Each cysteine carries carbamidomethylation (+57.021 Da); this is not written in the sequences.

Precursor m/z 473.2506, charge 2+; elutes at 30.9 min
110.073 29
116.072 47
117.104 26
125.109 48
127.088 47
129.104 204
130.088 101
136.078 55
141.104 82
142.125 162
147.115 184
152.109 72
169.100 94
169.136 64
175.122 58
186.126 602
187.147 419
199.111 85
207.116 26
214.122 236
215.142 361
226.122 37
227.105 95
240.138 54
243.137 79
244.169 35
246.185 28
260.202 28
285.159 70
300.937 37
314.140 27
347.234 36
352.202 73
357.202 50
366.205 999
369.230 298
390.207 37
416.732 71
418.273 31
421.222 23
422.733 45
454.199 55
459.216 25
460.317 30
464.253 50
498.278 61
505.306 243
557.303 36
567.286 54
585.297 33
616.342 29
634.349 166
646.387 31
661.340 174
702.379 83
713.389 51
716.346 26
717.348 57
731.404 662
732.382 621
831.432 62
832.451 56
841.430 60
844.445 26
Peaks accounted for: y1 +R (175.122), y3 +PP (369.230), y4 +E (498.278), y5 +Y (661.340), y6 +A (732.382), b2 +NV (214.122), b3 +A (285.159), y3-NH3 (352.202), a2 (186.126), immonium Y (136.078)
Match: NVAYEPPR, probability 95%
Modifications: none | Calculated mass: 944.4716 Da | Share of listed intensity explained: 29% | Precursor neutral mass: 944.487 Da | Stretches of unproven order: N1-V2

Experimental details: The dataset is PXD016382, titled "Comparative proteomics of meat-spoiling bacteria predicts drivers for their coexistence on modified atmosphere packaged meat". Sample conditions: material: bacterial cells; medium: meat simulation medium; time: exponential growth phase. Proteins were cut into peptides with trypsin. Instrument: Q Exactive HF-X, HCD.